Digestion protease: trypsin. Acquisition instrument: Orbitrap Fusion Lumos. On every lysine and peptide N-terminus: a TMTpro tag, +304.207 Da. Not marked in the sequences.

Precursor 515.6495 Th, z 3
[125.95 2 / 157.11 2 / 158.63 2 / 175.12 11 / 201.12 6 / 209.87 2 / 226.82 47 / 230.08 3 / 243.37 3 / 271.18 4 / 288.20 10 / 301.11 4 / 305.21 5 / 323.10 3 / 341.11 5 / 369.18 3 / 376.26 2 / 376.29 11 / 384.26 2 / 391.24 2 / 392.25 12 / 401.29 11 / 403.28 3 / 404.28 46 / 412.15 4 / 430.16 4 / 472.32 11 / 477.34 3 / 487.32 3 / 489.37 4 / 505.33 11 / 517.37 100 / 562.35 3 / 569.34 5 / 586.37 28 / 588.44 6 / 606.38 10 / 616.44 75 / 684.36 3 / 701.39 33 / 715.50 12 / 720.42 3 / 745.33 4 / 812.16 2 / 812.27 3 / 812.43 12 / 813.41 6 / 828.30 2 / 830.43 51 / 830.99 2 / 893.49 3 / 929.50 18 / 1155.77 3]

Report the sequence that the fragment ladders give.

Precursor m/z 515.6495 at 3+ works out to 1543.927 Da neutral mass.

The y series goes from the C-terminus, and its starting value is water plus a proton (19.018):
y1 175.12: +156.10 = R
y2 288.20: +113.08 = L/I
y3 401.29: +113.09 = L/I
y4 472.32: +71.03 = A
y5 586.37: +114.05 = N
y6 701.39: +115.02 = D
y7 830.43: +129.04 = E
y8 929.50: +99.07 = V
Taking the last y ion from MH+ leaves 615.43 = unidentified residues

b ladder (N-terminus first), start = proton (1.007):
b1 404.28: +403.27 = V with the terminal +304.21
b2 517.37: +113.09 = L/I
b3 616.44: +99.07 = V
b4 715.50: +99.06 = V

The spectrum is assigned to VLVVEDNALLR, calculated mass 1543.926 Da. The mass differences alone cannot distinguish L from I.

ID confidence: almost certain, 99%
Assignments:
| m/z | ion |
|---|---|
| 175.12 | y1 |
| 288.20 | y2 |
| 401.29 | y3 |
| 472.32 | y4 |
| 586.37 | y5 |
| 701.39 | y6 |
| 830.43 | y7 |
| 929.50 | y8 |
| 404.28 | b1 |
| 517.37 | b2 |
| 616.44 | b3 |
| 715.50 | b4 |
| 157.11 | y1-H2O |
| 271.18 | y2-NH3 |
| 384.26 | y3-NH3 |
| 569.34 | y5-NH3 |
| 684.36 | y6-NH3 |
| 812.43 | y7-H2O |
| 813.41 | y7-NH3 |
| 376.29 | a1 |
| 489.37 | a2 |
| 588.44 | a3 |
| 230.08 | internal DN |
| 301.11 | internal DNA |
| 430.16 | internal EDNA |
| 305.21 | cleaved tag |